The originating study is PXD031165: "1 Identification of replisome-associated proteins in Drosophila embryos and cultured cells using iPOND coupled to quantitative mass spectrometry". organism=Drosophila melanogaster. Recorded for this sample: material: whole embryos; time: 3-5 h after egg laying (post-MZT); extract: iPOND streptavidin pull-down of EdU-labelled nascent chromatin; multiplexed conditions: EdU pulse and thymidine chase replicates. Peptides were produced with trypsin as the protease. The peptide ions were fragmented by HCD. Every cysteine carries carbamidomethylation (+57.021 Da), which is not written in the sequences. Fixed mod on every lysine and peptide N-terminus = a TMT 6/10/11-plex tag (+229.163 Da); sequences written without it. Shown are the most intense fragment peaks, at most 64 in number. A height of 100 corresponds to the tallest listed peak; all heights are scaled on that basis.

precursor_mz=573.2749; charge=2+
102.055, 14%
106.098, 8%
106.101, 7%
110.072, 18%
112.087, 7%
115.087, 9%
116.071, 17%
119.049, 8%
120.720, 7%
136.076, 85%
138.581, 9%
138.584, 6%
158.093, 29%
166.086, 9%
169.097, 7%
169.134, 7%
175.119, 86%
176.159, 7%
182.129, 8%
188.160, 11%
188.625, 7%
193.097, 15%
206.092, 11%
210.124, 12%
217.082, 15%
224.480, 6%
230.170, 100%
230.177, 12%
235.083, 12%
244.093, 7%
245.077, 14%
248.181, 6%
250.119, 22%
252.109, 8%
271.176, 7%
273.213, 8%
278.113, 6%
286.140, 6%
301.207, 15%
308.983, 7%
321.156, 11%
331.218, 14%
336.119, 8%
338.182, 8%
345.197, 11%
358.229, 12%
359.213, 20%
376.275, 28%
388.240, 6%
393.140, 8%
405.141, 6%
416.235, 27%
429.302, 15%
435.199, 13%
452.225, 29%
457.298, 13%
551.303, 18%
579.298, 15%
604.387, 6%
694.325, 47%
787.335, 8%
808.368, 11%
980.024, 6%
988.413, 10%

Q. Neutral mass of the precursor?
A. 1144.535 Da, calculated as (m/z − 1.00728) × 2.

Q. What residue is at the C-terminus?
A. R (arginine).

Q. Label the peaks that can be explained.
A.
- 175.119: y1
- 338.182: y2
- 452.225: y3
- 787.335: y6
- 359.213: b1
- 416.235: b2
- 579.298: b3
- 694.325: b4
- 808.368: b5
- 158.093: y1-NH3
- 321.156: y2-NH3
- 435.199: y3-NH3
- 331.218: a1
- 388.240: a2
- 551.303: a3
- 250.119: internal-NY-CO
- 278.113: internal-NY
- 336.119: internal-GYD
- 393.140: internal-YDN
- 102.055: imm(E)
- 112.087: imm(R-NH3)
- 136.076: imm(Y)
- 230.170: intact tag

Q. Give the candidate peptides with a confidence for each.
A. EGYDNYR, very strong

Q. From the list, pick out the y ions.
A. y1, y2, y3 and y6.

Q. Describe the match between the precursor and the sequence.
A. From the calculated m/z, 573.2749, an error of 0.0 ppm follows.